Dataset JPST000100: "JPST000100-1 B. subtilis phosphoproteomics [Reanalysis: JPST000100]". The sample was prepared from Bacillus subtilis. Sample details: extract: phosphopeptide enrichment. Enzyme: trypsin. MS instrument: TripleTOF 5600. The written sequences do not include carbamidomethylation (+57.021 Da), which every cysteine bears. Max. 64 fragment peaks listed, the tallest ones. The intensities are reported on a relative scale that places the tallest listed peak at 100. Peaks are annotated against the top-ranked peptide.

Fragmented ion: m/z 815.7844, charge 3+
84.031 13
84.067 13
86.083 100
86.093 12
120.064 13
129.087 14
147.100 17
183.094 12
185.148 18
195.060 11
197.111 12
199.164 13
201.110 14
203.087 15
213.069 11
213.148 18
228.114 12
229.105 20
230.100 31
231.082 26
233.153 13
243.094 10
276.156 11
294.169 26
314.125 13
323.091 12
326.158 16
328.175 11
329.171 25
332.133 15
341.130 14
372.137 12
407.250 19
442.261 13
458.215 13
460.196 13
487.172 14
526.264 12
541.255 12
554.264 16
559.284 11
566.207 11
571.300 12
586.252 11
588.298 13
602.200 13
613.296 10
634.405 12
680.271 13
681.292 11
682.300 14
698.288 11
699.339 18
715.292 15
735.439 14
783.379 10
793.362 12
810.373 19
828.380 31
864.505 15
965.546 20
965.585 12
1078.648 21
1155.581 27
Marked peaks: 634.405 = y5 | 735.439 = y6 | 864.505 = y7 | 965.546 = y8 | 1078.648 = y9 | 699.339 = b6 | 828.380 = b7 | 1155.581 = b10 | 682.300 = b6-NH3 | 810.373 = b7-H2O
Proposed sequence: ILDDNQELVDIVITETQVLFK
Probability correct: 90%
Alternative assignments: none in contention
Modifications: none | Formula: C110H181N25O37 | Monoisotopic mass: 2444.3050 Da | Share of listed intensity explained: 18% | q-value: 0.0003 | Species: Bacillus subtilis | Measured neutral mass: 2444.331 Da | Stretches of unproven order: I1-Q6, L8-D10, I11-V12, Q17-K21